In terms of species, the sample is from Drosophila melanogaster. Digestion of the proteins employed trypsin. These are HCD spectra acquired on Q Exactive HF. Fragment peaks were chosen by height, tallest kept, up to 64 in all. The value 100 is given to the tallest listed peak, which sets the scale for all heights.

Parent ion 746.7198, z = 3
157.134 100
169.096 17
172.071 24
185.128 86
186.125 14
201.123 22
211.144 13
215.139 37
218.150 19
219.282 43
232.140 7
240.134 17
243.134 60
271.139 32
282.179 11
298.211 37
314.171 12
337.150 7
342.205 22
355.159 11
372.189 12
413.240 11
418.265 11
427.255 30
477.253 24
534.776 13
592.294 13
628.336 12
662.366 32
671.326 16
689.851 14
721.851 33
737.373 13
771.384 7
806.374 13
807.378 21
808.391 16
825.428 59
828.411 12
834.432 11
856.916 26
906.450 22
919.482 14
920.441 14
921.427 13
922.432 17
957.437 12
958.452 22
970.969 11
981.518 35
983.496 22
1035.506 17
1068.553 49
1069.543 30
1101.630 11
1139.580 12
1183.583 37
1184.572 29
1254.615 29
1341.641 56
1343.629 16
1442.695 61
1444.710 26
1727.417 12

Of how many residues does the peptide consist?
21 amino acid residues.

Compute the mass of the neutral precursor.
M = (m/z − 1.00728) × 3 = 2237.138 Da.

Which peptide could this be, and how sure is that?
AILEVGNVTSADSGVYK(+57.02)C(+57.02)VAK (90%)

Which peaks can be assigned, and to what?
a2+ = 157.134 | b2+ = 185.128 | y13+ = 1442.695 | LE internal = 243.134 | y6+ = 825.428 | y12+ = 1341.641 | y9+ = 1068.553 | LE-CO internal = 215.139 | y10+ = 1183.583 | b3+ = 298.211 | y8+ = 981.518 | y13++ = 721.851 | y5+ = 662.366 | VGN internal = 271.139 | b4+ = 427.255 | y11+ = 1254.615 | y16++ = 856.916 | y4+ = 477.253 | GN internal = 172.071 | LEV internal = 342.205 | y2-NH3+ = 201.123 | y17++ = 906.450 | y2+ = 218.150 | y12++ = 671.326 | y9++ = 534.776 | y10++ = 592.294 | y15++ = 828.411 | GNVT internal = 372.189 | y18++ = 970.969 | y14++ = 771.384

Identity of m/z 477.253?
The signal at m/z 477.253 is annotated y4+: the last 4 residues (CVAK), charge 1+.

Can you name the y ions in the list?
y2, y4, y5, y6, y8, y9, y10, y11, y12, y13, y14, y15, y16, y17 and y18.

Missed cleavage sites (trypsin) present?
No.